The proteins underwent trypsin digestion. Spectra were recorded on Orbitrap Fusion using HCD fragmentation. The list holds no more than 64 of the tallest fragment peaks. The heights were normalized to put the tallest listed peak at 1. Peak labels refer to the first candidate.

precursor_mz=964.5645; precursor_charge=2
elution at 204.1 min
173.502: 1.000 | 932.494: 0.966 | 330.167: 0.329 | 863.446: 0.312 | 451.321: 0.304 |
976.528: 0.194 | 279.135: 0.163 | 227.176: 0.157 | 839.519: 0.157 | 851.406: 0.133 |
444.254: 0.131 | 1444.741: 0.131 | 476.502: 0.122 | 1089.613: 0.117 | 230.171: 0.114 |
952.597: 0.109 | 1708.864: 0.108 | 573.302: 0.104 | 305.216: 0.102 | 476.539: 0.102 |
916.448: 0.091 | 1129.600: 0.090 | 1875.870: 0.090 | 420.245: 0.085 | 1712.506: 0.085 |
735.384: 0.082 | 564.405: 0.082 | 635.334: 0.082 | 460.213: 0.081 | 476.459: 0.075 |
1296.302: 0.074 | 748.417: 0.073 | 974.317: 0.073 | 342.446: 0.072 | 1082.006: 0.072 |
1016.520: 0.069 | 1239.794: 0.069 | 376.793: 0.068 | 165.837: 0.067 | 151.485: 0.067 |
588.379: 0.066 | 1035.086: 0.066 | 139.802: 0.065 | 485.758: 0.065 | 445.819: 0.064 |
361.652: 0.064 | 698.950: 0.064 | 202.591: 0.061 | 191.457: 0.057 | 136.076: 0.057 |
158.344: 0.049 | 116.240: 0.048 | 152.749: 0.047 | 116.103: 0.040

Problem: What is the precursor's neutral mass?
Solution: 1927.114 Da, found by subtracting 1.00728 from the m/z and multiplying the difference by 2.

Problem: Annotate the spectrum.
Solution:
- b5, 863.446
- y1, 451.321
- b6, 976.528
- y5, 839.519
- b7, 1089.613
- y6, 952.597
- cleaved tag, 305.216
- y2, 564.405
- b3, 635.334
- b4, 748.417

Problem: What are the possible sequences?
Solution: {"(+304.21)-ENSIDILSSTIK(+304.21)": "confident, 99%"}

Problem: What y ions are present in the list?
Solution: y1, y2, y5 and y6.